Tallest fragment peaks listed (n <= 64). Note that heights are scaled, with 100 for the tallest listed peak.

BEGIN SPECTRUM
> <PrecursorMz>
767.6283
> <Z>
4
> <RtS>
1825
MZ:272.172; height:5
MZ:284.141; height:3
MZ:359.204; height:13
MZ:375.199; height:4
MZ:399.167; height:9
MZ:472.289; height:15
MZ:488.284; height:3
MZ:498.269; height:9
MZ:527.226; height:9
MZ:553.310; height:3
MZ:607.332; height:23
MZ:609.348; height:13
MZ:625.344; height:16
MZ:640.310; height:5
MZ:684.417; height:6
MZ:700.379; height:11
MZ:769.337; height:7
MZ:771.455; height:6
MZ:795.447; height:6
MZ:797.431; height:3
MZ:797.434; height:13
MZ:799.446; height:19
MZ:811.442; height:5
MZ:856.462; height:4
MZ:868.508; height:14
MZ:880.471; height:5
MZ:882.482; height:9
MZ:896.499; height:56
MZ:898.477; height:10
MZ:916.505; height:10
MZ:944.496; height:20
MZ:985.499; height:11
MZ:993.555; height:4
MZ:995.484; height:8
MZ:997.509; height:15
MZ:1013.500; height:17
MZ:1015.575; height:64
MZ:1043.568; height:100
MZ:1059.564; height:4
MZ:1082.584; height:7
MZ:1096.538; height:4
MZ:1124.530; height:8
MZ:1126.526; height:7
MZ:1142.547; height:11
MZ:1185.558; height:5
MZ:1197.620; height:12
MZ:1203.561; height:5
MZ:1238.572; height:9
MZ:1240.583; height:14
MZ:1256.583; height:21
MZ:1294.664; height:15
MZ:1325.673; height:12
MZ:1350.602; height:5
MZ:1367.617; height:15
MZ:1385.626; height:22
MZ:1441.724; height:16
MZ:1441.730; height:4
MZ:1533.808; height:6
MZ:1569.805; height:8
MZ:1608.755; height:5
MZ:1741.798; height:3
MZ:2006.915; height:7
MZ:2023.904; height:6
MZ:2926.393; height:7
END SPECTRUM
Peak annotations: 272.17 [y2], 359.20 [y3], 472.29 [y4], 625.34 [y5], 811.44 [y7], 898.48 [y8], 1013.50 [y9], 1142.55 [y10], 1256.58 [y11], 1385.63 [y12], 1741.80 [y15], 700.38 [b6], 797.43 [b7], 944.50 [b8], 1043.57 [b9], 1441.72 [b12], 607.33 [y5-H2O], 880.47 [y8-H2O], 995.48 [y9-H2O], 1124.53 [y10-H2O], 1238.57 [y11-H2O], 1367.62 [y12-H2O], 1608.76 [y14-H2O], 2006.92 [y17-H2O], 916.51 [a8], 1015.58 [a9], 284.14 [internal-PW], 399.17 [internal-PWD], 527.23 [internal-PWDQ], 553.31 [internal-PDALR], 640.31 [internal-PWDQL]
Assignment: FPDALRPFVPWDQLENEDSSVH[Oxidation]ISPR
Confidence: 0.70
Other contenders: something unlisted (0.30)

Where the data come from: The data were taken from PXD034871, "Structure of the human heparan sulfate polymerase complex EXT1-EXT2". The sample derives from Homo sapiens. Enzyme used for proteolysis: trypsin. Acquisition instrument: Q Exactive.